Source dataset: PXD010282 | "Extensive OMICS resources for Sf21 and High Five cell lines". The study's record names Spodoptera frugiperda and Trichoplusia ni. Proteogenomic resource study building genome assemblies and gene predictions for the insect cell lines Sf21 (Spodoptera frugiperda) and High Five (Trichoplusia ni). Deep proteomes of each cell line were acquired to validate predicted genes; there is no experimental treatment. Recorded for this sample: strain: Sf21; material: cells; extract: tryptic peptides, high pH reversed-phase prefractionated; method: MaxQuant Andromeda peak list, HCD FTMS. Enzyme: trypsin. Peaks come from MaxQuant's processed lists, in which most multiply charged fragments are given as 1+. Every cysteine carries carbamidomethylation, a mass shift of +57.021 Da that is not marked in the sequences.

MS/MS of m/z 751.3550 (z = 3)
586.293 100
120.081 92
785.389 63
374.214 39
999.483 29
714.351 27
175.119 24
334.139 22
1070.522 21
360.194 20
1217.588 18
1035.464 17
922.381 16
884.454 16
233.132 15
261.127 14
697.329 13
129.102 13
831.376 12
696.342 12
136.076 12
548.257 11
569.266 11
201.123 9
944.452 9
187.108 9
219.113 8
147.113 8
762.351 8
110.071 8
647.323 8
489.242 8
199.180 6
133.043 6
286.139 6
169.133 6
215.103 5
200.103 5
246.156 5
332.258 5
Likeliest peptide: M(ox)LVGMVDCIFADVAQPDQAR
Confidence: firm
Other candidates: n/a
Mods: oxidation on M1; Chemical formula: C95H154N26O31S3; Cleavages seen: 17 of 19; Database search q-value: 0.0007; Observed mass: 2251.043 Da; Order taken from the database: M1-L2, G4-M5
Fragment assignments:
586.293 100 "y5"
120.081 92 "immonium F"
785.389 63 "y7"
374.214 39 "y3"
999.483 29 "y9"
714.351 27 "y6"
175.119 24 "y1"
334.139 22 "int FAD"
1070.522 21 "y10"
360.194 20 "b3"
1217.588 18 "y11"
1035.464 17 "b9"
922.381 16 "b8"
884.454 16 "y8"
233.132 15 "a2"
261.127 14 "b2"
697.329 13 "y6-NH3"
129.102 13 "unassigned"
831.376 12 "unassigned"
696.342 12 "y6-H2O"
136.076 12 "unassigned"
548.257 11 "b5"
569.266 11 "y5-NH3"
201.123 9 "unassigned"
944.452 9 "unassigned"
187.108 9 "int VD-CO"
219.113 8 "int FA"
147.113 8 "unassigned"
762.351 8 "b7"
110.071 8 "unassigned"
647.323 8 "b6"
489.242 8 "y4"
199.180 6 "unassigned"
133.043 6 "immonium C(cam)"
286.139 6 "int ADV"
169.133 6 "unassigned"
215.103 5 "int VD"
200.103 5 "int AQ"
246.156 5 "y2"
332.258 5 "unassigned"